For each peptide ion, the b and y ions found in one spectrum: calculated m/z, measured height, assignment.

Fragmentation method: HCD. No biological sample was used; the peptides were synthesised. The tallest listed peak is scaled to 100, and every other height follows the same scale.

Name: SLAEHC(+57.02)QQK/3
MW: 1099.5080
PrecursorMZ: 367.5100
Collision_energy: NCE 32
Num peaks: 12
147.113 38 y1+
201.123 26 b2+
275.171 14 y2+
350.663 100 y5++
403.230 8 y3+
415.185 10 y6++
450.703 46 y7++
507.245 2 y8++
563.261 77 y4+
700.320 48 y5+
829.362 7 y6+
900.399 6 y7+

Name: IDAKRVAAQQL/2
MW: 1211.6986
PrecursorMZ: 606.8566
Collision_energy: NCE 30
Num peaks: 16
229.118 33 b2+
260.160 50 y2+
413.251 8 b8++
459.256 12 y4+
477.280 46 b9++
492.801 83 y9++
541.309 96 b10++
550.315 67 y10++
584.352 29 b5+
683.420 17 b6+
754.457 42 b7+
785.463 17 y7+
825.494 38 b8+
953.553 100 b9+
984.595 12 y9+
1099.622 12 y10+

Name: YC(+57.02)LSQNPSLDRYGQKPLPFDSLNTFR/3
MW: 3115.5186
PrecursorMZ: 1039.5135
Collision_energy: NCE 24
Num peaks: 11
324.101 50 b2+
737.394 25 y6+
905.931 75 b15++
970.013 25 y16++
1010.999 50 b17++
1096.542 75 y9+
1176.111 75 y20++
1190.573 25 b20++
1306.679 100 y11+
1340.677 50 y23++
1398.177 25 b24++

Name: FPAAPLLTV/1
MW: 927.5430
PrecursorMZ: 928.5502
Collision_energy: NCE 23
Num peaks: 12
245.128 2 b2+
316.166 3 b3+
332.218 3 y3+
387.203 15 b4+
484.255 3 b5+
542.355 100 y5+
597.340 25 b6+
613.392 20 y6+
684.429 2 y7+
710.424 81 b7+
781.482 7 y8+
811.471 32 b8+

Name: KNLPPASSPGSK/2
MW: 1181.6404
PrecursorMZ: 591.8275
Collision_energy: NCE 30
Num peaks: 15
147.113 2 y1+
243.145 7 b2+
356.229 28 b3+
388.219 10 y4+
414.217 16 y9++
453.282 3 b4+
475.251 3 y5+
562.283 3 y6+
633.320 3 y7+
730.373 18 y8+
795.436 3 b8+
827.426 100 y9+
940.510 14 y10+
1036.542 2 b11+
1054.553 13 y11+

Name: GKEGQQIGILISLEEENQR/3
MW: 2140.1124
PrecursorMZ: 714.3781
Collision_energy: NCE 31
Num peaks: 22
175.119 15 y1+
186.124 15 b2+
303.178 9 y2+
417.220 17 y3+
456.251 9 b9++
459.220 3 y7++
512.793 7 b10++
546.263 27 y4+
559.278 4 y9++
612.851 2 b12++
628.305 4 b6+
675.306 58 y5+
741.389 13 b7+
798.410 19 b8+
804.348 88 y6+
911.495 45 b9+
917.432 40 y7+
1004.464 100 y8+
1024.579 36 b10+
1117.548 27 y9+
1137.663 9 b11+
1230.632 4 y10+

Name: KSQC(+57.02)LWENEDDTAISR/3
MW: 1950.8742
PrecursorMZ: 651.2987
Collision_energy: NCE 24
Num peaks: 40
175.119 6 y1+
216.134 4 b2+
262.151 36 y2+
274.164 5 y5++
309.157 3 b5++
331.677 2 y6++
344.193 12 b3+
375.235 43 y3+
402.197 20 b6++
446.272 56 y4+
453.712 2 y8++
466.718 10 b7++
504.223 15 b4+
510.733 16 y9++
523.740 9 b8++
547.320 46 y5+
575.255 7 y10++
588.261 37 b9++
617.308 88 b5+
645.775 4 b10++
662.347 56 y6+
668.294 17 y11++
703.288 6 b11++
724.836 2 y12++
753.812 12 b12++
777.374 100 y7+
789.330 4 b13++
803.387 73 b6+
804.852 2 y13++
868.881 1 y14++
889.388 3 b15++
906.416 28 y8+
932.429 44 b7+
1020.459 44 y9+
1046.472 15 b8+
1149.502 16 y10+
1175.515 5 b9+
1290.542 2 b10+
1335.581 2 y11+
1405.569 2 b11+

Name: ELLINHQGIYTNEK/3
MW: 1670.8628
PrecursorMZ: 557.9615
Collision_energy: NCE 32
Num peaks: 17
147.113 20 y1+
243.134 33 b2+
276.155 16 y2+
327.658 2 y5++
390.198 26 y3+
491.246 40 y4+
545.270 75 y9++
602.291 100 y10++
654.309 88 y5+
658.833 57 y11++
715.375 64 y12++
767.393 8 y6+
771.917 3 y13++
824.415 72 y7+
952.473 40 y8+
1089.532 11 y9+
1203.575 10 y10+

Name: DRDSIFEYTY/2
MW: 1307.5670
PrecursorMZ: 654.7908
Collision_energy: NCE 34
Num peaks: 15
182.081 50 y1+
272.135 3 b2+
283.129 47 y2+
367.677 1 b6++
387.162 4 b3+
432.198 1 b7++
446.192 3 y3+
474.194 6 b4+
564.254 4 b9++
587.278 26 b5+
734.347 28 b6+
835.387 21 y6+
863.389 100 b7+
1026.453 28 b8+
1127.500 6 b9+

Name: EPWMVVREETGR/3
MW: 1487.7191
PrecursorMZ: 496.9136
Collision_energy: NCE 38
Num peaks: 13
175.119 15 y1+
227.103 1 b2+
232.140 3 y2+
333.188 15 y3+
374.191 14 y6++
423.725 38 y7++
462.231 8 y4+
473.259 74 y8++
514.255 3 b8++
538.779 100 y9++
591.273 17 y5+
631.819 76 y10++
680.346 3 y11++